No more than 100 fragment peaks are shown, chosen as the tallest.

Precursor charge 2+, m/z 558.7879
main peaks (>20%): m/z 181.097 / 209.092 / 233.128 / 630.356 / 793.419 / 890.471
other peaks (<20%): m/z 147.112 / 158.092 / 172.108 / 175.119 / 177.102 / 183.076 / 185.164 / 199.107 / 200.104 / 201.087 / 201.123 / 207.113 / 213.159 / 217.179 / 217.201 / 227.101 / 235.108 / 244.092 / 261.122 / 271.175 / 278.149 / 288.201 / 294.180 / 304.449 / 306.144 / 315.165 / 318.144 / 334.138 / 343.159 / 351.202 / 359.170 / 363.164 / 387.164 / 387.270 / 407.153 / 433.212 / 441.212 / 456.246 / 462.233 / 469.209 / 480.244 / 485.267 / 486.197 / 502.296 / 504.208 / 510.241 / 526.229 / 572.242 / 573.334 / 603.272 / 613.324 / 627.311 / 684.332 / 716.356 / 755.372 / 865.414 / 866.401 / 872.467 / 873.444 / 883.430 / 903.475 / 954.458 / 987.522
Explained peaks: 890.47 (y8+), 630.36 (y6+), 793.42 (y7+), 233.13 (internal PY-CO), 209.09 (b2-H2O+), 387.27 (y3+), 175.12 (y1+), 199.11 (a2+), 573.33 (y5+), 502.30 (y4+), 987.52 (y9+), 318.14 (internal PYG), 261.12 (internal PY), 306.14 (b3-H2O+), 288.20 (y2+), 185.16 (internal VL-CO), 504.21 (internal PYGAD), 873.44 (y8-NH3+), 227.10 (b2+), 271.18 (y2-NH3+), 158.09 (y1-NH3+), 213.16 (internal VL), 343.16 (internal GADV), 526.23 (b5-H2O+), 603.27 (internal PYGADV), 244.09 (internal GAD), 613.32 (y6-NH3+), 872.47 (y8-H2O+), 469.21 (b4-H2O+), 485.27 (y4-NH3+), 407.15 (internal YGAD)
Peptide candidates:
  EPPYGADVLR, confident, 99%
Monoisotopic mass: 1115.5611 Da | Bonds covered: 9 of 9 | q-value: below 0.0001 | From protein: Isoleucine--tRNA ligase, mitochondrial (IARS2, Q9NSE4) | Residues: 688-697 | Species: Homo sapiens | Neutral mass: 1115.561 Da | Order not shown by the fragments: none

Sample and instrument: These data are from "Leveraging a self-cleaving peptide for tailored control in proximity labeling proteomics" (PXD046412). The sample was taken from Homo sapiens. The study tests a T2A self-cleaving peptide and a non-cleavable mutant as matched controls for TurboID proximity labeling, so that the protein of interest is present in both experimental and control setups. It is applied to find interactors of the glucocorticoid receptor and the SARS-CoV-2 nucleocapsid and NSP7 proteins in doxycycline-inducible human cells. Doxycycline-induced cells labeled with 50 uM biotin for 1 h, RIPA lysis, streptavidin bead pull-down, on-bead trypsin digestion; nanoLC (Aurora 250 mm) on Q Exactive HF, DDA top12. Sample details: material: cells; extract: streptavidin pull-down of biotinylated proteins. The digesting enzyme was trypsin. Acquired on Q Exactive HF. Fragments with a clear isotope pattern were recalculated as singly charged ions.